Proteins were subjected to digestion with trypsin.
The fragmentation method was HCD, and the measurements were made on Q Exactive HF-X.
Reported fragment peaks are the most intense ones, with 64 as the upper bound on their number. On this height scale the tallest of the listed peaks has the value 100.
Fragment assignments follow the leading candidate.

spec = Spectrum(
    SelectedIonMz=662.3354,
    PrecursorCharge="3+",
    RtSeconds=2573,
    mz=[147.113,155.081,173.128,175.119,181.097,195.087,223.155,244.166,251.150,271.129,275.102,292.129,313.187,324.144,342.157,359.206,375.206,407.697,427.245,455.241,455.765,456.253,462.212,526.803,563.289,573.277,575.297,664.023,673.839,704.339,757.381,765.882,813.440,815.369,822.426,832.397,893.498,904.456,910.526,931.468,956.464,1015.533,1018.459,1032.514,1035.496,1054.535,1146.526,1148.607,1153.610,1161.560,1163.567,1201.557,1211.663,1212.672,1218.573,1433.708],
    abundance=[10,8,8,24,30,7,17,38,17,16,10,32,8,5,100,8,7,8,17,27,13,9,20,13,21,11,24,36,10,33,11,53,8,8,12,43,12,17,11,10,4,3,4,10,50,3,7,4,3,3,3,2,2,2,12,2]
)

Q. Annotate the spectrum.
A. y1 +R 175.119; y3 +SP 359.206; y4 +C 462.212; y5 +I 575.297; y6 +E 704.339; y7 +Q 832.397; y8 +V 931.468; y9 +T 1032.514; y10 +E 1161.560; y11 +G 1218.573; y12++ +K 673.839; y13 +S 1433.708; y14++ +P 765.882; y15++ +I 822.426; b3 +FGH 342.157; b4 +I 455.241; b10 1054.535; b11 +V 1153.610; y7-NH3 815.369; y7-H2O++ 407.697; y11-NH3 1201.557; b3-H2O 324.144; b7-H2O++ 375.206; a4 427.245; int. GH 195.087; int. HI-CO 223.155; int. HI 251.150; int. PSK 313.187

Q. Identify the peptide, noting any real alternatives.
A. FGHIPSKGETVQEICSPR, 0.99

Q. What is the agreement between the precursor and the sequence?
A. We calculate m/z 662.3352, so the error is +0.4 ppm.

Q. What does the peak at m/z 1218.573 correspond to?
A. m/z 1218.573 is due to y11, that is, the last 11 residues (GETVQEICSPR), charge 1+.

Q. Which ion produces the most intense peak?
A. m/z 342.157 is identified as b3, representing the first 3 residues (FGH), charge 1+.

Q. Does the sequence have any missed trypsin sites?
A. 1, namely after K7.